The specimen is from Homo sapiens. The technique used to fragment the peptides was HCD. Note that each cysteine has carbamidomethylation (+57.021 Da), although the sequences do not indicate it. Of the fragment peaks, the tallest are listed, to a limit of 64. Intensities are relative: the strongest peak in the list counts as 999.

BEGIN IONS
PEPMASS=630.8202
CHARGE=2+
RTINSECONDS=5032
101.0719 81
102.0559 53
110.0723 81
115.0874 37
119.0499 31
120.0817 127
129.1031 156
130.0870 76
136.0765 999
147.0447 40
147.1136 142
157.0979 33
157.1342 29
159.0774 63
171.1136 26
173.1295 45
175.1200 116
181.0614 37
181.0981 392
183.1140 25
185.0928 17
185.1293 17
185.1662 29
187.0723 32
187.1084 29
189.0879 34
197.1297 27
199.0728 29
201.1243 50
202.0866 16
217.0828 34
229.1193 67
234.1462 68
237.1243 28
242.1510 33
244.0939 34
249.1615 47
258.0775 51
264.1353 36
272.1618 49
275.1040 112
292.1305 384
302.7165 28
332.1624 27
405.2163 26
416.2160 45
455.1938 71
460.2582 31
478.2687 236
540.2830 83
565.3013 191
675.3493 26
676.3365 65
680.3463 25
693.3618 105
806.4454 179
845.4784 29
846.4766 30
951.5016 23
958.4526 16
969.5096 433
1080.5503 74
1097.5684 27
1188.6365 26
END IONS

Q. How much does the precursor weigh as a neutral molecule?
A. 1259.626 Da = 2 × (m/z − 1.00728).

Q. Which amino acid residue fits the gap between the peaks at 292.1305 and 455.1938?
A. The distance between the peaks is 163.0633, which fits the residue mass of tyrosine (Y), 163.0633.

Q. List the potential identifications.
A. YQYLQSPFSK 99%

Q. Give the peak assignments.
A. {"y1 +K": 147.1136, "y2 +S": 234.1462, "y4 +PF": 478.2687, "y5 +S": 565.3013, "y6 +Q": 693.3618, "y7 +L": 806.4454, "y8 +Y": 969.5096, "y9 +Q": 1097.5684, "b2 +YQ": 292.1305, "b3 +Y": 455.1938, "y1-H2O": 129.1031, "y1-NH3": 130.0870, "y4-H2O": 460.2582, "y6-H2O": 675.3493, "y6-NH3": 676.3365, "y8-H2O": 951.5016, "y9-NH3": 1080.5503, "y9-H2O++": 540.2830, "b2-NH3": 275.1040, "a2": 264.1353, "int SP-CO": 157.0979, "int SP": 185.0928, "int LQ": 242.1510, "int SPF": 332.1624, "int QYL": 405.2163, "Imm-Q": 101.0719, "Imm-F": 120.0817, "Imm-Y": 136.0765}

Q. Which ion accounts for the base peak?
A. You are looking at Imm-Y at m/z 136.0765, which corresponds to the immonium ion of tyrosine.

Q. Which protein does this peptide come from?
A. Protein LEG1 homolog (LEG1, Q6P5S2), residues 190 to 199.

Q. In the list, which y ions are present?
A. y1, y2, y4, y5, y6, y7, y8 and y9.

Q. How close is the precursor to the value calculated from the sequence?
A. Theoretical m/z = 630.8166, thus error = +5.7 ppm.